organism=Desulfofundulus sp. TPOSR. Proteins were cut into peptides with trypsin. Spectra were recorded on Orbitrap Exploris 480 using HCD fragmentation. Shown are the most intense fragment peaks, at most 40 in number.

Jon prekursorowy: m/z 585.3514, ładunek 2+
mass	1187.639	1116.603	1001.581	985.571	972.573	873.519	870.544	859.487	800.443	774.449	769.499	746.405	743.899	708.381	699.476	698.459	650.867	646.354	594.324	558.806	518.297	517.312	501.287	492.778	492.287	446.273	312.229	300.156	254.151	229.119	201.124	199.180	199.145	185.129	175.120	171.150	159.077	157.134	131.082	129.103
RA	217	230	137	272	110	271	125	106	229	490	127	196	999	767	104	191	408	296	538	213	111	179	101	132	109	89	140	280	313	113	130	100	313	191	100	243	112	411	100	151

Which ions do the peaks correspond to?
175.120 is y1, 698.459 is y6, 769.499 is y7, 870.544 is y8, 985.571 is y9, 185.129 is b2, 300.156 is b3, 157.134 is a2

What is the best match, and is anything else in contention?
ALDTALPLSLR
Estimated probability: 0.99
Could also be: none

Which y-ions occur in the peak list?
y1, y6, y7, y8 and y9.

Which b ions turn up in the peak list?
b2 and b3.

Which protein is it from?
ABC-2 type transport system permease protein (SAMN02745219_02156, A0A1M6HZP4, Desulfofundulus thermosubterraneus), residues 167 to 177.

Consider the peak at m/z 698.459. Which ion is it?
The ion y6 accounts for m/z 698.459: the last 6 residues (LPLSLR), charge 1+.